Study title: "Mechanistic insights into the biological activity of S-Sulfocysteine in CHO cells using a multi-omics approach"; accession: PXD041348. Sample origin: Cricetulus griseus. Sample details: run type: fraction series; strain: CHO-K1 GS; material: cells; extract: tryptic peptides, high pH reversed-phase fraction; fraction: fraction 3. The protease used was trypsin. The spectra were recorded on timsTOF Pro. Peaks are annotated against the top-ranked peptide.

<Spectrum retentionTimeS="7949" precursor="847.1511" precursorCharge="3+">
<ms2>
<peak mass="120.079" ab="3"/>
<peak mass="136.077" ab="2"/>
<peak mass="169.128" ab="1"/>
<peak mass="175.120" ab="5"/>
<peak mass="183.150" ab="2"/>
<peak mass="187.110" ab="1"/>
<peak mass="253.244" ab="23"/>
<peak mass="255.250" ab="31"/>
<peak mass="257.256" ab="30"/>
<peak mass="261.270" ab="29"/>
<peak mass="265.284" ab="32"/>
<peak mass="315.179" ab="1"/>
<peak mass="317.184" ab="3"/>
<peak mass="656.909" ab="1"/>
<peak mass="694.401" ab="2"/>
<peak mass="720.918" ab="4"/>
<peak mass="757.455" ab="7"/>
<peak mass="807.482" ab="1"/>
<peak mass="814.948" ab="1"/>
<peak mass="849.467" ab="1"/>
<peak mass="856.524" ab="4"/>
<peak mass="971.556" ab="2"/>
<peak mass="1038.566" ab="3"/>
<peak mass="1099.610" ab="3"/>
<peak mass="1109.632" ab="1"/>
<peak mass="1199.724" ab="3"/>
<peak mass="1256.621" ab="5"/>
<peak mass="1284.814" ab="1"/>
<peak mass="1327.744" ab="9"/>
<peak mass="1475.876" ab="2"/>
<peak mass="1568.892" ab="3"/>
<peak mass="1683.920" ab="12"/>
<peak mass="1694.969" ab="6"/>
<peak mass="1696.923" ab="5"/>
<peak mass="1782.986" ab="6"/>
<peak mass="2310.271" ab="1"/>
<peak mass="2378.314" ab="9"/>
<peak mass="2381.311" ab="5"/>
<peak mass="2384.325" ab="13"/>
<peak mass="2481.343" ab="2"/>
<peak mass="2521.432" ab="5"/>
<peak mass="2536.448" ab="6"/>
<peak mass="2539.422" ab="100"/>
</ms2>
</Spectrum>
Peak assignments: 175.120 = y1 +R, 757.455 = y7, 856.524 = y8 +V, 971.556 = y9 +D, 1099.610 = y10 +Q, 1327.744 = b7, 720.918 = b8 2+ +L, 1568.892 = b9 +Q, 1683.920 = b10 +D, 1782.986 = b11 +V, 2539.422 = precursor, 120.079 = imm(F)
Ranked matches:
1. (+304.21)-AK(+304.21)DDAFALQDVPLSSVVR (prob. 90%)
Formula: C101[13C]14H189N25[15N]4O34; Monoisotopic mass: 2538.4303 Da; Error: +0.5 ppm; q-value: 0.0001; From protein: Large ribosomal subunit protein uL11m (Mrpl11, G3I2H2); Residues: 125-142; Species: Cricetulus griseus; Precursor neutral mass: 2538.431 Da; Residues whose order the peaks leave open: A1-A7, P12-V17